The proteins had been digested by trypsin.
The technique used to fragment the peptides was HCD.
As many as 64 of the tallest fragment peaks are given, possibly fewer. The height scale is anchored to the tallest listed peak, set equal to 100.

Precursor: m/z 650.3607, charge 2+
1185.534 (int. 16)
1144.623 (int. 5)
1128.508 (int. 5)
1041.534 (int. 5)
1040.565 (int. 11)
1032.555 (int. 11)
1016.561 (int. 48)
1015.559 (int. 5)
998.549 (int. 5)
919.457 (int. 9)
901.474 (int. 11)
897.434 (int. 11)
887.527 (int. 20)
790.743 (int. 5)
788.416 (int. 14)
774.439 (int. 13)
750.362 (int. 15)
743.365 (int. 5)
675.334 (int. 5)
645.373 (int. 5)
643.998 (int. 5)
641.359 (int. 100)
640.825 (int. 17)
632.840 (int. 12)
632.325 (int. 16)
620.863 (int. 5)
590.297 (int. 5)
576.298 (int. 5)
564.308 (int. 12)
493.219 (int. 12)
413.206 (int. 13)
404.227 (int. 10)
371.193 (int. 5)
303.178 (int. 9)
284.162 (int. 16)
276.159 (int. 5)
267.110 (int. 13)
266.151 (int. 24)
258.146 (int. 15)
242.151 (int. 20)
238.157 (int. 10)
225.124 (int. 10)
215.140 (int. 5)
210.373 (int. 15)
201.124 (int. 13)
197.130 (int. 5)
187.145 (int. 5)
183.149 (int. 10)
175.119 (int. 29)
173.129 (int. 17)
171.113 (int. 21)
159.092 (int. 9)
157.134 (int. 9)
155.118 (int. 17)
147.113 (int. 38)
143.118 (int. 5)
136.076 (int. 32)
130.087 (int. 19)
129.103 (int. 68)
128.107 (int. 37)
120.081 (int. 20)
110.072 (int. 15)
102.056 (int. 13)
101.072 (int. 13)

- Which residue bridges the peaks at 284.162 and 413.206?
  The gap equals 129.044 and corresponds to glutamate (E), which has a residue mass of 129.043.

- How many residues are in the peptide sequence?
  Length: 10 residues.

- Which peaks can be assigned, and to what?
  641.359 prec-18(2+), 129.103 y1-18, 1016.561 y8, 147.113 y1, 128.107 a1, 266.151 b2-18, 887.527 y7, 130.087 y1-17, 284.162 b2, 258.146 y2-18, 413.206 b3, 774.439 y6, 101.072 imm Q, 102.056 imm E, 564.308 y9-17(2+), 998.549 y8-18, 276.159 y2, 1144.623 y9, 371.193 internal-QEL

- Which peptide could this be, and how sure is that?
  [Acetyl]-IQELQEKLEK
Certainty: very strong
Could also be: none in contention

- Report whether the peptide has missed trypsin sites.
  1 missed: after K7.